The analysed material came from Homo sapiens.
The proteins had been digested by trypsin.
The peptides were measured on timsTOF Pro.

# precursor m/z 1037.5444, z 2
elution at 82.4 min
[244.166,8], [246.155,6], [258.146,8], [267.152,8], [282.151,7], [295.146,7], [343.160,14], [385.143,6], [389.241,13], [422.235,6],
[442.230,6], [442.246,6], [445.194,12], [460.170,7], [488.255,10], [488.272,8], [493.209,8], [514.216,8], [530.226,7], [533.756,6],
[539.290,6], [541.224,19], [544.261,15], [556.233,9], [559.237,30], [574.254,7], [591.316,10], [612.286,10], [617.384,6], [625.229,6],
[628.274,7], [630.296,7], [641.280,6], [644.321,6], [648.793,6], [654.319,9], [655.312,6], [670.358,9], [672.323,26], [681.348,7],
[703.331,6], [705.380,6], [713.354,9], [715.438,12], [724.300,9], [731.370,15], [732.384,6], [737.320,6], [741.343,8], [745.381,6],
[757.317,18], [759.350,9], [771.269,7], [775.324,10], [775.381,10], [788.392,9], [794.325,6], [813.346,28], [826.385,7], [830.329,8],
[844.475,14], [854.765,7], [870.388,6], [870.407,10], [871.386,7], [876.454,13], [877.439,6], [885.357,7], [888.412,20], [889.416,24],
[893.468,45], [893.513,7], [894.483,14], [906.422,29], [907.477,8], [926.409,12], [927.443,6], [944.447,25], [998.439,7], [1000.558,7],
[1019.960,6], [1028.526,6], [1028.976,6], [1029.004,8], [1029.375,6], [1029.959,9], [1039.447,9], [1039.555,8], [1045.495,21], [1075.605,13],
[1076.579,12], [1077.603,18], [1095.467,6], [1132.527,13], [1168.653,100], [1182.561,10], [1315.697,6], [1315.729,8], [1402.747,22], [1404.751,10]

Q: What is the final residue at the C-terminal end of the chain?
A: Lysine, written K.

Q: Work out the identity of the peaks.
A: {"389.241": "y3 +LEK", "715.438": "y6 +VQV", "844.475": "y7 +E", "1000.558": "y9 +GV", "1168.653": "y11 +PA", "1315.729": "y12 +F", "1402.747": "y13 +S", "343.160": "b3 +VQD", "559.237": "b5 +SE", "672.323": "b6 +I", "759.350": "b7 +S", "906.422": "b8 +F", "258.146": "y2-H2O", "541.224": "b5-H2O", "654.319": "b6-H2O", "741.343": "b7-H2O", "888.412": "b8-H2O", "644.321": "a6", "1028.526": "precursor-H2O²⁺", "445.194": "int DSEI", "460.170": "int QDSE"}

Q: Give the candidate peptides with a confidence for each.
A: VQDSEISFPAGVEVQVLEK (secure, 99%)

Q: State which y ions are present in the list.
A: y3, y6, y7, y9, y11, y12 and y13.

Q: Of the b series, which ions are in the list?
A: b3, b5, b6, b7 and b8.

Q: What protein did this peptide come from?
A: SH3 and PX domain-containing protein 2A (SH3PXD2A, Q5TCZ1), residues 854 to 872.